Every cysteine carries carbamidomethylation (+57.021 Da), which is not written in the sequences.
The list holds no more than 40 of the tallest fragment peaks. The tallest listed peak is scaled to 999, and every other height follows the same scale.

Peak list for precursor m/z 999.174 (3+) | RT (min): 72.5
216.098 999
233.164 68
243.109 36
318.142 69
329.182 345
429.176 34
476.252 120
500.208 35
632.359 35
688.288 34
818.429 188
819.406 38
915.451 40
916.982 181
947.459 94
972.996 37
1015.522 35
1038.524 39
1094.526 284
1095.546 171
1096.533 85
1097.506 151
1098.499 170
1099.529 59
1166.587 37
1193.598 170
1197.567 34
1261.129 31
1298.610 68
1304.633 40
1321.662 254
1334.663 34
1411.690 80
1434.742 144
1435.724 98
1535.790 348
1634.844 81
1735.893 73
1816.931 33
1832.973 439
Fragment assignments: b2 (216.098), int. NQ (243.109), b3 (329.182), int. ADNQ (429.176), b4 (476.252), y5 (632.359), y7 (818.429), y16++ (916.982), y8 (947.459), y9 (1094.526), y19++ (1095.546), y21++ (1166.587), y10 (1193.598), y11-NH3 (1304.633), y11 (1321.662), y12 (1434.742), y13 (1535.790), y14 (1634.844), y15 (1735.893), y16 (1832.973)
Peptide call: SQIFSTAADNQPTVTIQVFEGERPMTK (confidence 0.90)
Modifications: none | Molecular formula: C130H207N35O44S | Calculated mass: 2994.4757 Da | Backbone bonds with an ion: 16 of 26 | Protein match: Uncharacterized protein (DPMN_156142, A0A9D4FP92) | Position in protein: 508-534 | Taxon: Dreissena polymorpha | Measured neutral mass: 2994.500 Da

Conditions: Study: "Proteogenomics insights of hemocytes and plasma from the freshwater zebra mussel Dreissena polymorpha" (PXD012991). Taxonomy: Dreissena polymorpha. The protease used was trypsin. Analysis was carried out on Q Exactive.